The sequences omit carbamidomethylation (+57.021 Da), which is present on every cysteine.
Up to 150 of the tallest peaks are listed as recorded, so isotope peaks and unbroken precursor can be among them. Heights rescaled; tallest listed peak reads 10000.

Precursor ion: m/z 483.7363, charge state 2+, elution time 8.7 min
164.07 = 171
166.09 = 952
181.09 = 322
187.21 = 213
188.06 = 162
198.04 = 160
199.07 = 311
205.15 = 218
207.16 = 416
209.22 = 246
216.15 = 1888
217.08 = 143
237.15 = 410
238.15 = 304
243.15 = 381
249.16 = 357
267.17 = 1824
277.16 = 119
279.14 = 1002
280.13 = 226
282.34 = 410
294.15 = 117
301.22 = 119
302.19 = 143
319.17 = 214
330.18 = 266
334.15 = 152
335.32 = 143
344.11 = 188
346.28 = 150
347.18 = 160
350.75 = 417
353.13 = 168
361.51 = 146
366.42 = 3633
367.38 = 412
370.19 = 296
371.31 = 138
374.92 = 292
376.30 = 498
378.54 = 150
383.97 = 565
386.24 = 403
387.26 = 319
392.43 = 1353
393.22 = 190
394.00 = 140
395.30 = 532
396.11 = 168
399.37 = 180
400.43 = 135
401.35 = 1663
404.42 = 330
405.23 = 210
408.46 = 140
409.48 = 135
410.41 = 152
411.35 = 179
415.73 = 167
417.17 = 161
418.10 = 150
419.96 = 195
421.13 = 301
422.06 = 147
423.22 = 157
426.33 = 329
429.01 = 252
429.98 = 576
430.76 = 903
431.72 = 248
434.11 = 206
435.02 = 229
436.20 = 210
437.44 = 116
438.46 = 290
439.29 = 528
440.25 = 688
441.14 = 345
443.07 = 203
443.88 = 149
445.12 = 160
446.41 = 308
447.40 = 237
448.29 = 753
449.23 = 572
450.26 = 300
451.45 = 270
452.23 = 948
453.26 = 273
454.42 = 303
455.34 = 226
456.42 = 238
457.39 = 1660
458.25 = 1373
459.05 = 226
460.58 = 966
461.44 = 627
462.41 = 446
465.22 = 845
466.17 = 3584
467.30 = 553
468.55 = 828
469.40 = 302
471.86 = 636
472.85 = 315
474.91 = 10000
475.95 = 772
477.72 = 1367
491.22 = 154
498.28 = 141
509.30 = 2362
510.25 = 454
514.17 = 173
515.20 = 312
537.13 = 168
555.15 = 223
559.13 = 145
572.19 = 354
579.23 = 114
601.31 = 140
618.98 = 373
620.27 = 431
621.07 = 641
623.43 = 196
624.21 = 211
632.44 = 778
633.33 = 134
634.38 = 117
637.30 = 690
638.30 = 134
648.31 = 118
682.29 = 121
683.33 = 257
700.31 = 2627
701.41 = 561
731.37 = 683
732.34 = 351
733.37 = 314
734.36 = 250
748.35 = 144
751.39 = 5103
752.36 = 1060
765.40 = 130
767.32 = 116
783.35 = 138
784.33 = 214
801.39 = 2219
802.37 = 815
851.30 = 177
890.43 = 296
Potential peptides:
1. SQNQGGKTF (confident, 99%)
Molecular formula: C40H63N13O15
Theoretical neutral mass: 965.4567 Da
Error: +1.4 ppm
Intensity explained: 45%
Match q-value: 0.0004
Observed mass: 965.458 Da
Stretches of unproven order: S1-Q2
Ions assigned: 166.09 y1 +F; 267.17 y2 +T; 395.30 y3 +K; 452.23 y4 +G; 509.30 y5 +G; 637.30 y6 +Q; 751.39 y7 +N; 216.15 b2 +SQ; 330.18 b3 +N; 458.25 b4 +Q; 515.20 b5 +G; 572.19 b6 +G; 700.31 b7 +K; 801.39 b8 +T; 401.35 b8(2+); 249.16 y2-H2O; 620.27 y6-NH3; 199.07 b2-NH3; 683.33 b7-NH3; 784.33 b8-NH3; 474.91 precursor-H2O(2+); 396.11 y3 iso1; 453.26 y4 iso1; 510.25 y5 iso1; 638.30 y6 iso1; 701.41 b7 iso1; 752.36 y7 iso1; 802.37 b8 iso1

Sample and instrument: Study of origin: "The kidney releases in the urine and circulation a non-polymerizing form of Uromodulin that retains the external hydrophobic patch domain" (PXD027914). Source species: Homo sapiens. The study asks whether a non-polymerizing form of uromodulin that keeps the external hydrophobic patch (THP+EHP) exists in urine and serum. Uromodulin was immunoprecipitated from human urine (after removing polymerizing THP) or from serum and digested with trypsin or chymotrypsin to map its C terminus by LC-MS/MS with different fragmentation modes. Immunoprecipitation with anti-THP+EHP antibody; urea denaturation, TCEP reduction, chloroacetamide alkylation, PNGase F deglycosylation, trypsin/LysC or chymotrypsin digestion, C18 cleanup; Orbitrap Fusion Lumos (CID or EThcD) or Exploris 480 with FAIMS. Recorded for this sample: method: Orbitrap Fusion Lumos, chymotrypsin digest, CID. The protease used was chymotrypsin. Ions fragmented via CID. The fragment scans are low resolution (about ±0.5 m/z).